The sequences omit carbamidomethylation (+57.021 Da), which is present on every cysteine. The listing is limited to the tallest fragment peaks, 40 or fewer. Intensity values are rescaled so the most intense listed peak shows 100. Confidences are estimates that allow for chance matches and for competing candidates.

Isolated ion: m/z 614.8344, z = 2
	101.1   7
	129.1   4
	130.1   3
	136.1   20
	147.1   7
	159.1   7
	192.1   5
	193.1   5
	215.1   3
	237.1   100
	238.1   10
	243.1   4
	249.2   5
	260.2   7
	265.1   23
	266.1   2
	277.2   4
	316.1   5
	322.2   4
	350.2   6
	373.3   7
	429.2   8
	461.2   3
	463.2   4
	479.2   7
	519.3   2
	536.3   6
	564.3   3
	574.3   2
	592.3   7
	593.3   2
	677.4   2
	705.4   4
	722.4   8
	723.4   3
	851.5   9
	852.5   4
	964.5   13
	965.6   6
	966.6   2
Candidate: unknown

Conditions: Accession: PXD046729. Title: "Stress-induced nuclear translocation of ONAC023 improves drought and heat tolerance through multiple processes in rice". Sample source (organism): Oryza sativa. The study asks how the rice NAC transcription factor ONAC023 is moved into the nucleus under drought and heat stress. Anti-FLAG immunoprecipitation followed by mass spectrometry was done on seedlings of a line overexpressing FLAG-tagged ONAC023 and on wild-type seedlings, after drought or heat stress, in two repeats, to find interacting proteins. Conditions of this sample: strain: Zhonghua 11 (japonica); material: seedlings; extract: anti-FLAG immunoprecipitation, in-gel trypsin digest. Which instrument? LTQ Orbitrap Velos. MS2 resolution: low (0.5 m/z tolerance).